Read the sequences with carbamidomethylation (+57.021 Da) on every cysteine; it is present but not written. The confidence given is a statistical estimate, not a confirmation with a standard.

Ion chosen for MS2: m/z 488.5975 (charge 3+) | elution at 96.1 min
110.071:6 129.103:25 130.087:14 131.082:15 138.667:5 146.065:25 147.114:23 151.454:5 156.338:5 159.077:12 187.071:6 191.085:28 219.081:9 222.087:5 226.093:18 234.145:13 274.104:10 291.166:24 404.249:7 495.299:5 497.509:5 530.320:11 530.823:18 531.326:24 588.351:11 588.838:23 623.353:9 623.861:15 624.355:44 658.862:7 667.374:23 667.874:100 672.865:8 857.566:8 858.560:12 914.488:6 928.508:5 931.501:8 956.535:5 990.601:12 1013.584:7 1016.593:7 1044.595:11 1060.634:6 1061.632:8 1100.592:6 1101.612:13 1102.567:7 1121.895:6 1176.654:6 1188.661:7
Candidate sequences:
* MSADAMLRALLGSK: 99%
Mods: none; Molecular formula: C61H110N18O19S2; Calculated mass: 1462.7636 Da; Intensity explained: 26%; Bonds covered: 7 of 13; Neutral mass: 1462.771 Da; Stretches of unproven order: M1-S2, A3-D4, A5-M6, L7-L10
What each peak is:
129.10,y1-H2O
130.09,y1-NH3
147.11,y1
191.09,a2
219.08,b2
234.15,y2
274.10,internal SAD
291.17,y3
404.25,y4
530.32,y10++
623.35,y12++
857.57,y8

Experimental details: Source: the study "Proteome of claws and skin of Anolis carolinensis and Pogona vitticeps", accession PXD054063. Species in the dataset: Anolis carolinensis and Pogona vitticeps. Experimental condition: material: back skin. Protein digestion was performed with trypsin. Spectra were acquired by HCD fragmentation; the instrument was Orbitrap Exploris 480.